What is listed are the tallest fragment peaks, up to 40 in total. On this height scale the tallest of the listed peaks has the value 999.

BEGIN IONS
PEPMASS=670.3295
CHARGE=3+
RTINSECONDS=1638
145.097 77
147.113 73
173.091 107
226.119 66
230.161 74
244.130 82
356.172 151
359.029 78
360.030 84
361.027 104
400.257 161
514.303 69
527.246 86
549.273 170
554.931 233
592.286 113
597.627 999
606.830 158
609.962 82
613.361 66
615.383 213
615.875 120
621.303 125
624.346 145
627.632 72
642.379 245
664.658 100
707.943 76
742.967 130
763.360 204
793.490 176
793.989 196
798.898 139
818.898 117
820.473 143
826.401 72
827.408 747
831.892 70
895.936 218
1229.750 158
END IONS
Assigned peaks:
  147.11 y1 +K
  230.16 y3(2+) +RR
  798.90 y12(2+)
  827.41 y13(2+) +G
  895.94 y14(2+) +H
  597.63 y14(3+)
  621.30 y15(3+) +A
  356.17 b3 +FAH
  818.90 y13-17(2+)
  664.66 p-17(3+)
Suggested sequence: FAHGNAELHEWEERRK
Probability: 90%
Mods: none
Elemental formula: C88H129N29O26
Share of listed intensity explained: 42%
Protein: C3H1-type domain-containing protein (Zc3h7a, Q3UBH9)
Taxon: Mus musculus
Measured neutral mass: 2007.967 Da

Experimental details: The sample comes from Mus musculus. The sample: strain: NRAS-mutated mouse melanoma cells; material: cultured melanoma cells; medium: HAM F-12 with 10% fetal bovine serum; extract: anti-ARAF immunoprecipitation, on-bead tryptic digest. Enzyme: trypsin. The instrument was Q Exactive HF-X, and the fragmentation method was HCD.